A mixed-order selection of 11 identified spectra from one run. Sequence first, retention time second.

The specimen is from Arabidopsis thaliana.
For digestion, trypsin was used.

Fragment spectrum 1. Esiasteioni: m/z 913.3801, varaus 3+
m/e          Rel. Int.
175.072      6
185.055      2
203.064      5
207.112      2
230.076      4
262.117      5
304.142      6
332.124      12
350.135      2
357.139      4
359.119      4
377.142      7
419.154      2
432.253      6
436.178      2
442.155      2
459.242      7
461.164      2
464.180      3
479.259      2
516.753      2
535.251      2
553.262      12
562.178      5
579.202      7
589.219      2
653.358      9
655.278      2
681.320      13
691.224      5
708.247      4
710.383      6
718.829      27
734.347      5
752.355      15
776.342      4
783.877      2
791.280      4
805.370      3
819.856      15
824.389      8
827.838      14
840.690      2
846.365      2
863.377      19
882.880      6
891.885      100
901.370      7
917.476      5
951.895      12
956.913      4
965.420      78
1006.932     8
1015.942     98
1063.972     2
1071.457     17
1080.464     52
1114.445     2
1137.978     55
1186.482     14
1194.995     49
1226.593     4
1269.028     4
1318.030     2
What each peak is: 432.253: y3 +ERK, 917.476: y7, 459.242: y7 2+, 516.753: y8 2+ +D, 718.829: y12 2+, 776.342: y13 2+ +D, 819.856: y14 2+ +S, 863.377: y15 2+ +S, 891.885: y16 2+ +G, 965.420: y17 2+ +F, 1015.942: y18 2+ +T, 1080.464: y19 2+ +E, 1137.978: y20 2+ +D, 1194.995: y21 2+ +N, 203.064: b2 +DS, 350.135: b3 +F, 464.180: b4 +N, 579.202: b5 +D, 708.247: b6 +E, 882.880: y16-H2O 2+, 956.913: y17-NH3 2+, 1006.932: y18-H2O 2+, 1071.457: y19-H2O 2+, 1186.482: y21-NH3 2+, 185.055: b2-H2O, 332.124: b3-H2O, 562.178: b5-NH3, 691.224: b6-NH3, 791.280: b7-H2O, 175.072: a2, 436.178: a4, 230.076: ND internal, 262.117: FN internal, 359.119: NDE internal, 377.142: FND internal
Proposed sequence: DSFNDETFGSSDSTSEDRAEEERK
Confidence: near certain, 99%
Elution time: 33.6 minutes

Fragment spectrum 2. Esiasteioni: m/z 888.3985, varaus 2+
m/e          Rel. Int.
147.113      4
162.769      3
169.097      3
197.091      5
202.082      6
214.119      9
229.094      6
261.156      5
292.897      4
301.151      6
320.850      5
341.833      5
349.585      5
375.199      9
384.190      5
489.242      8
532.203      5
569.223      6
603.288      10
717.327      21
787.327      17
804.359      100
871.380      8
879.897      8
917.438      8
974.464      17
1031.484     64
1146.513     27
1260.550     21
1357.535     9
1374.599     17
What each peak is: 147.113: y1 +K, 261.156: y2 +N, 375.199: y3 +N, 489.242: y4 +N, 603.288: y5 +N, 717.327: y6 +N, 804.359: y7 +S, 917.438: y8 +I, 974.464: y9 +G, 1031.484: y10 +G, 1146.513: y11 +D, 1260.550: y12 +N, 1374.599: y13 +N, 214.119: b2 +VN, 301.151: b3 +S, 787.327: y7-NH3, 197.091: b2-NH3, 384.190: b4-H2O, 202.082: NS internal, 229.094: NN internal
Proposed sequence: VNSTNNDGGISNNNNNK
Confidence: near certain, 99%
Elution time: 27.1 minutes

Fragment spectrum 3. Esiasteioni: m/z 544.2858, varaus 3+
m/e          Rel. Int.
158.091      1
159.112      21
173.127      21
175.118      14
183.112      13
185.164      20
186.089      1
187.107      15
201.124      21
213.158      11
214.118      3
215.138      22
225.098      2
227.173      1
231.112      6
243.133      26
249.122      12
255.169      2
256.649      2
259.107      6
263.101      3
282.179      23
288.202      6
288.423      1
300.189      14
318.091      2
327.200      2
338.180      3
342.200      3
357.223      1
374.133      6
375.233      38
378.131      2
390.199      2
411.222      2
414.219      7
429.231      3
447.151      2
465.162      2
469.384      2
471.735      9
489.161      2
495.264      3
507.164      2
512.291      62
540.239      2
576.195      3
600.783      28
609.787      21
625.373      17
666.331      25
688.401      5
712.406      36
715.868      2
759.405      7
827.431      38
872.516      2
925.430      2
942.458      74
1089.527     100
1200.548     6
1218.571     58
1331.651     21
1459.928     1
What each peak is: 175.118: y1 +R, 288.202: y2 +L, 375.233: y3 +S, 512.291: y4 +H, 256.649: y4 2+, 625.373: y5 +I, 712.406: y6 +S, 827.431: y7 +D, 414.219: y7 2+, 942.458: y8 +D, 471.735: y8 2+, 1089.527: y9 +F, 1218.571: y10 +E, 609.787: y10 2+, 1331.651: y11 +L, 666.331: y11 2+, 715.868: y12 2+ +V, 201.124: b2 +IS, 300.189: b3 +V, 158.091: y1-NH3, 357.223: y3-H2O, 495.264: y4-NH3, 925.430: y8-NH3, 1200.548: y10-H2O, 600.783: y10-H2O 2+, 183.112: b2-H2O, 282.179: b3-H2O, 173.127: a2, 159.112: SV-CO internal, 185.164: VL-CO internal, 187.107: SV internal, 213.158: VL internal, 215.138: LE-CO internal, 225.098: HS internal, 243.133: LE internal, 263.101: FD internal, 318.091: DDS internal, 338.180: SIH internal, 342.200: VLE internal, 378.131: FDD internal, 390.199: LEF internal, 429.231: SVLE internal, 465.162: FDDS internal
Proposed sequence: ISVLEFDDSIHSLR
Confidence: near certain, 99%
Elution time: 42.6 minutes

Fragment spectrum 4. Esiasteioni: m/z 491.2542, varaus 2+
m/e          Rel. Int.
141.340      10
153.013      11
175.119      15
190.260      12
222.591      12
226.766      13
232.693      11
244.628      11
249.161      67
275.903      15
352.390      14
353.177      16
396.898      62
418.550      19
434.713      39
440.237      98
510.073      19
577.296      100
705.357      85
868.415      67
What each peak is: 175.119: y1 +R, 440.237: y3 +HQ, 577.296: y4 +H, 705.357: y5 +Q, 353.177: y5 2+, 868.415: y6 +Y, 434.713: y6 2+, 249.161: a2
Proposed sequence: IYQHHQR
Confidence: near certain, 99%
Elution time: 24.9 minutes

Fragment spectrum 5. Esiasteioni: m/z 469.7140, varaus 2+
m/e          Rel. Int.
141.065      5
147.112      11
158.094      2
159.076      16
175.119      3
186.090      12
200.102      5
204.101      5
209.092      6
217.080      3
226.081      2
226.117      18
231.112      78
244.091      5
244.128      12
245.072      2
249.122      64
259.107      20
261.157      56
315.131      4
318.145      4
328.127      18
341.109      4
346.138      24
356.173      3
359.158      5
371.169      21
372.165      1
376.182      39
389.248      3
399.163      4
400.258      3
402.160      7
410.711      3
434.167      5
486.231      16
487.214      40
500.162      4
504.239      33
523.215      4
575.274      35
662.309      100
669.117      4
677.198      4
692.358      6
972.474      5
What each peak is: 147.112: y1 +K, 261.157: y2 +N, 376.182: y3 +D, 504.239: y4 +Q, 575.274: y5 +A, 662.309: y6 +S, 244.128: y2-NH3, 359.158: y3-NH3, 486.231: y4-H2O, 487.214: y4-NH3, 259.107: b2-H2O, 346.138: b3-H2O, 249.122: a2, 141.065: SA-H2O internal, 159.076: SA internal, 200.102: AQ internal, 244.091: QD internal, 315.131: AQD internal, 402.160: SAQD internal
Proposed sequence: EFSAQDNK
Confidence: near certain, 99%
Elution time: 27.9 minutes

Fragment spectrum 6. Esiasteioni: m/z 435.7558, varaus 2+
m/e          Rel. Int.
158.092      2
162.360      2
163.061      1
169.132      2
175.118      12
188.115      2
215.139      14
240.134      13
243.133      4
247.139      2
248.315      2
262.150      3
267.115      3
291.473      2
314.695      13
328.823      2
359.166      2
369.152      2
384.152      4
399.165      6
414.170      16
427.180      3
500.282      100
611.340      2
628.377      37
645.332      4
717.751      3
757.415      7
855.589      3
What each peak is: 175.118: y1 +R, 500.282: y4 +PVE, 628.377: y5 +K, 314.695: y5 2+, 757.415: y6 +E, 243.133: b2 +LE, 158.092: y1-NH3, 215.139: a2
Proposed sequence: LEKPVER
Confidence: near certain, 98%
Elution time: 27.4 minutes

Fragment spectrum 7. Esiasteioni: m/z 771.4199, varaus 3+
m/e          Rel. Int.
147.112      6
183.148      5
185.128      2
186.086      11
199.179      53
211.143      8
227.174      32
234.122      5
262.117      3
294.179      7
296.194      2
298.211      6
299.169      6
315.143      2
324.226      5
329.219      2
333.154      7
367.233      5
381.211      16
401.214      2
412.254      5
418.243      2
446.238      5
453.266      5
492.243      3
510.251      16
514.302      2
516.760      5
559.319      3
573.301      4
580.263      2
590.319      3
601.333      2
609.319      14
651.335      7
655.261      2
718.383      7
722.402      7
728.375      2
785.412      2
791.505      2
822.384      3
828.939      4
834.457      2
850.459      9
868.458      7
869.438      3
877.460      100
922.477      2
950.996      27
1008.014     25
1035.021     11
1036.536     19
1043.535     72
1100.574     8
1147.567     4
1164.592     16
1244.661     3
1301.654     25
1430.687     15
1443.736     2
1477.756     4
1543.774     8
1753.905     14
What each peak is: 147.112: y1 +K, 294.179: y2 +F, 381.211: y3 +S, 510.251: y4 +E, 609.319: y5 +V, 722.402: y6 +I, 850.459: y7 +Q, 1036.536: y8 +W, 1164.592: y9 +Q, 1301.654: y10 +H, 651.335: y10 2+, 1430.687: y11 +E, 1543.774: y12 +L, 828.939: y13 2+ +L, 1753.905: y14 +P, 877.460: y14 2+, 950.996: y15 2+ +F, 1008.014: y16 2+ +N, 1043.535: y17 2+ +A, 227.174: b2 +LL, 298.211: b3 +A, 412.254: b4 +N, 559.319: b5 +F, 492.243: y4-H2O, 1147.567: y9-NH3, 868.458: y14-H2O 2+, 1035.021: y17-NH3 2+, 199.179: a2, 183.148: PL-CO internal, 185.128: LA internal, 186.086: AN internal, 211.143: PL internal, 234.122: NF-CO internal, 262.117: NF internal, 299.169: LAN internal, 315.143: QW internal, 324.226: PLL internal, 333.154: ANF internal, 446.238: LANF internal, 453.266: PLLE internal, 718.383: PLLEHQ internal
Proposed sequence: LLANFPLLEHQWQIVESFK
Confidence: near certain, 99%
Elution time: 45.5 minutes

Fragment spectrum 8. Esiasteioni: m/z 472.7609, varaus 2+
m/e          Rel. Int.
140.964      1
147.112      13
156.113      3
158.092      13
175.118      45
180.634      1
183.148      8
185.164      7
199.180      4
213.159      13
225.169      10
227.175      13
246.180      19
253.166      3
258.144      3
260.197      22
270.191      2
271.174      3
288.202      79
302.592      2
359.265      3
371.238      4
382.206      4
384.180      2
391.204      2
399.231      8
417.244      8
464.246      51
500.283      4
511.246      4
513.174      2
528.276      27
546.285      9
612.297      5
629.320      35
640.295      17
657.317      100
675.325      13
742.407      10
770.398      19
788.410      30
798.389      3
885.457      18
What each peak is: 175.118: y1 +R, 288.202: y2 +I, 417.244: y3 +E, 546.285: y4 +E, 675.325: y5 +E, 788.410: y6 +L, 270.191: b2 +RL, 399.231: b3 +E, 528.276: b4 +E, 657.317: b5 +E, 770.398: b6 +I, 158.092: y1-NH3, 271.174: y2-NH3, 253.166: b2-NH3, 382.206: b3-NH3, 511.246: b4-NH3, 640.295: b5-NH3, 371.238: a3, 500.283: a4, 629.320: a5, 742.407: a6, 464.246: parent-NH3 2+
Proposed sequence: RLEEEIR
Confidence: near certain, 99%
Elution time: 30.5 minutes

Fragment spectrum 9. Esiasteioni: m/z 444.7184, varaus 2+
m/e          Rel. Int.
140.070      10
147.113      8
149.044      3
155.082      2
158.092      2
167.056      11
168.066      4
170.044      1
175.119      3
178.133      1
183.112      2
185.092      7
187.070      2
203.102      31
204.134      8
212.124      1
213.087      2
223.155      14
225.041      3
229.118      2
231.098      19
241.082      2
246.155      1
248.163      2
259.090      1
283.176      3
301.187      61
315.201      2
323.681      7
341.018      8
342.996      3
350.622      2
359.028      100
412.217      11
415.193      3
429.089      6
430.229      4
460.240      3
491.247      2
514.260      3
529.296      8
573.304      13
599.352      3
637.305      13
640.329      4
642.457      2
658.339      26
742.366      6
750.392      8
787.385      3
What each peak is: 147.113: y1 +K, 204.134: y2 +G, 301.187: y3 +P, 430.229: y4 +E, 529.296: y5 +V, 658.339: y6 +E, 787.385: y7 +E, 231.098: b2 +TE, 283.176: y3-H2O, 412.217: y4-H2O, 640.329: y6-H2O, 213.087: b2-H2O, 203.102: a2, 155.082: PG internal, 229.118: EV internal, 241.082: EE-H2O internal, 259.090: EE internal
Proposed sequence: TEEVEPGK
Confidence: near certain, 99%
Elution time: 27.5 minutes

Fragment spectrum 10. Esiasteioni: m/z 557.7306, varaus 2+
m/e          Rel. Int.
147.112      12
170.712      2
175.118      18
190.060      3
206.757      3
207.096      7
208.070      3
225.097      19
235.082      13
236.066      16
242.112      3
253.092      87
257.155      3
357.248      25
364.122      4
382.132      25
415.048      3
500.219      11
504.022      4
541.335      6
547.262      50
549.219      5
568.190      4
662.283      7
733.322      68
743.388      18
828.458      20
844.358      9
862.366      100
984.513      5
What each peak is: 175.118: y1 +R, 547.262: y4 +GWE, 662.283: y5 +D, 733.322: y6 +A, 862.366: y7 +E, 500.219: y8 2+ +H, 253.092: b2 +DH, 382.132: b3 +E, 568.190: b5 +AD, 844.358: y7-H2O, 235.082: b2-H2O, 364.122: b3-H2O, 225.097: a2, 549.219: parent-NH3 2+
Proposed sequence: DHEADGWER
Confidence: near certain, 99%
Elution time: 30.7 minutes

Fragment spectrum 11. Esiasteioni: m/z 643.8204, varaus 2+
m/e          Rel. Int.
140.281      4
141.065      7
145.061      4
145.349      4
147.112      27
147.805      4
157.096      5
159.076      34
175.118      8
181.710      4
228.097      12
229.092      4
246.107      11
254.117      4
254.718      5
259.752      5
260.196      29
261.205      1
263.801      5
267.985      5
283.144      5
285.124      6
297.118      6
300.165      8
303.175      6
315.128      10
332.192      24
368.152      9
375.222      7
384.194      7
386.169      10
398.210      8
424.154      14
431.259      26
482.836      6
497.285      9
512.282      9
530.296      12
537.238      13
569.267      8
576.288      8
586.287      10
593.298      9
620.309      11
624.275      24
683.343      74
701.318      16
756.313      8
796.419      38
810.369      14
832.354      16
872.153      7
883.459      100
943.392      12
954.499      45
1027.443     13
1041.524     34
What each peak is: 147.112: y1 +K, 260.196: y2 +I, 375.222: y3 +D, 512.282: y4 +H, 683.343: y6 +GN, 796.419: y7 +L, 883.459: y8 +S, 954.499: y9 +A, 1041.524: y10 +S, 593.298: y12 2+ +GS, 159.076: b2 +TG, 246.107: b3 +S, 1027.443: b11, 141.065: b2-H2O, 228.097: b3-H2O, 315.128: b4-H2O, 386.169: b5-H2O, 586.287: b7-H2O, 145.061: GS internal, 424.154: GNHD internal
Proposed sequence: TGSSASLGNHDIK
Confidence: near certain, 99%
Elution time: 29.5 minutes